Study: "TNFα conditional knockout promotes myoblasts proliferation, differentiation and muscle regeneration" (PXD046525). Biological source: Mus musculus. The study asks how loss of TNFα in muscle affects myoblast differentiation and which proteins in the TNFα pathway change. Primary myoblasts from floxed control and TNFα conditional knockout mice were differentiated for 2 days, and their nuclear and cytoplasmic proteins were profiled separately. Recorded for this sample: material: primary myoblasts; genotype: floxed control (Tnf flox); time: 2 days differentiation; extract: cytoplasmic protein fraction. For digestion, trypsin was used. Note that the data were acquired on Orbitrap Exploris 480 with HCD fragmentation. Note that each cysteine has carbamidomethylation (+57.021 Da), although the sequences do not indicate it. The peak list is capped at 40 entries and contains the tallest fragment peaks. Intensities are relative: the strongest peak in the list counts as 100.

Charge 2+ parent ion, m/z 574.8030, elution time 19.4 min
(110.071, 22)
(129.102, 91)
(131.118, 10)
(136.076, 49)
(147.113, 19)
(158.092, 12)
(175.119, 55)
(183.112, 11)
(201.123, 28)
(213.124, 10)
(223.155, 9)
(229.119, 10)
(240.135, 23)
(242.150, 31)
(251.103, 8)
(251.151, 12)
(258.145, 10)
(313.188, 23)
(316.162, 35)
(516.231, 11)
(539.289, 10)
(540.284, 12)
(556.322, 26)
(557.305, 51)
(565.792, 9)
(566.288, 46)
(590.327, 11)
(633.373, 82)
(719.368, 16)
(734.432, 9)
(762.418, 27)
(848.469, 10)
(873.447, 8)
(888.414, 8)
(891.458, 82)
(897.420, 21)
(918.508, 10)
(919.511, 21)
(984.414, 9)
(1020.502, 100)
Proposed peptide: KEEEPIFTR [99%]
Elemental formula: C51H81N13O17
Theoretical neutral mass: 1147.5873 Da
Precursor error: +3.6 ppm
Intensity explained: 44%
Backbone bonds with an ion: 5 of 8
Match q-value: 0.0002
Species: Mus musculus
Precursor neutral mass: 1147.591 Da
Identified fragments: 175.119: y1 | 633.373: y5 | 762.418: y6 | 891.458: y7 | 1020.502: y8 | 258.145: b2 | 516.231: b4 | 158.092: y1-17 | 240.135: b2-18 | 565.792: p-18^2 | 566.288: p-17^2